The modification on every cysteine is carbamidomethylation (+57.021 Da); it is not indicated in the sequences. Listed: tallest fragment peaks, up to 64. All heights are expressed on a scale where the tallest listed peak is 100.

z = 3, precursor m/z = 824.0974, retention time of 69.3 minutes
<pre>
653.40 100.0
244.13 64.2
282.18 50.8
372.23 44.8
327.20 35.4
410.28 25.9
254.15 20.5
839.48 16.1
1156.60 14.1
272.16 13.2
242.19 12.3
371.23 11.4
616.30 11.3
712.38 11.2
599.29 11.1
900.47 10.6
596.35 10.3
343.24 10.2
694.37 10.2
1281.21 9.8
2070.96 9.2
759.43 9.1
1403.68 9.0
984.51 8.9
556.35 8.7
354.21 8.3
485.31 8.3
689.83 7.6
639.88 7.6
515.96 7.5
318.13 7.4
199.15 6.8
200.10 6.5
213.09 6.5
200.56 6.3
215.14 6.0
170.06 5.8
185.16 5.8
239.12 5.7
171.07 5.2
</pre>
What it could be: {"GTIVMNLLSDAAQSETWPAIKPQ": "highly likely, 90%"}
Modified residues: none
Calculated monoisotopic mass: 2469.2574 Da
Error: +5.3 ppm
Backbone bonds with an ion: 9 of 22
Species: Gibberella zeae
Cleavage: one end was not made by the enzyme
Assignments: internal AQ (200.10), internal TI (215.14), internal IK (242.19), y2 (244.13), b3-H2O (254.15), b3 (272.16), internal PAI (282.18), y6^2 (327.20), a4 (343.24), y3-H2O (354.21), b4 (371.23), y3 (372.23), internal PAIK (410.28), y4 (485.31), y5 (556.35), b6-NH3 (599.29), y6 (653.40), b7-NH3 (712.38), y7 (839.48), y10 (1156.60)

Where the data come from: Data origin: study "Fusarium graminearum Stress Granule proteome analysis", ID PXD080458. Sample species: Fusarium graminearum. Experimental condition: extract: stress granule-enriched fraction. The proteins had been digested by trypsin. The instrument used was Q Exactive.